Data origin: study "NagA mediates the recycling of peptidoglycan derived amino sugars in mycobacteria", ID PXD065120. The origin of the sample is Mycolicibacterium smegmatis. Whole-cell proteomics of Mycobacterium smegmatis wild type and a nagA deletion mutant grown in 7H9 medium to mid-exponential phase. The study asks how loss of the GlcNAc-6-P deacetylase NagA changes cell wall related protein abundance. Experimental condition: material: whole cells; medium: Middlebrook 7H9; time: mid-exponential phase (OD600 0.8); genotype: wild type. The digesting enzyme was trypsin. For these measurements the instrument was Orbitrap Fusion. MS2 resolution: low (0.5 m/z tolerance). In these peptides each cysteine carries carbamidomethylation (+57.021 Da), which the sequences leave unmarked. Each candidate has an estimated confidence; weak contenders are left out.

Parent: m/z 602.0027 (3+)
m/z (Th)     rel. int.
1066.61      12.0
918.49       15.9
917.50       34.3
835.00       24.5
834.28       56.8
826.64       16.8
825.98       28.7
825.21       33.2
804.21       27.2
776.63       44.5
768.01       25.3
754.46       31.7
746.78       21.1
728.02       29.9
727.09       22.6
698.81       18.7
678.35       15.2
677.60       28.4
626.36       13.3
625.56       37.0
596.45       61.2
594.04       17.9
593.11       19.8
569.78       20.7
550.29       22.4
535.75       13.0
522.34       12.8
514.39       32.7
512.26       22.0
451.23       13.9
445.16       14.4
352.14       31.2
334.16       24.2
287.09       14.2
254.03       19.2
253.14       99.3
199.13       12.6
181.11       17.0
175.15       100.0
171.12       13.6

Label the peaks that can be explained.
- 175.15: y1
- 253.14: b2
- 334.16: b3-H2O
- 352.14: b3
- 451.23: b4
- 512.26: y5-H2O or y15-H2O^3+
- 522.34: b5
- 535.75: y10^2+ or b10-H2O^2+
- 677.60: y13^2+
- 727.09: y14^2+
- 776.63: y15^2+
- 834.28: y16^2+

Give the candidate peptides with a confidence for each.
HDVVAVLTRPDAAAGRR
Confidence: high, 99%
Alternative assignments: none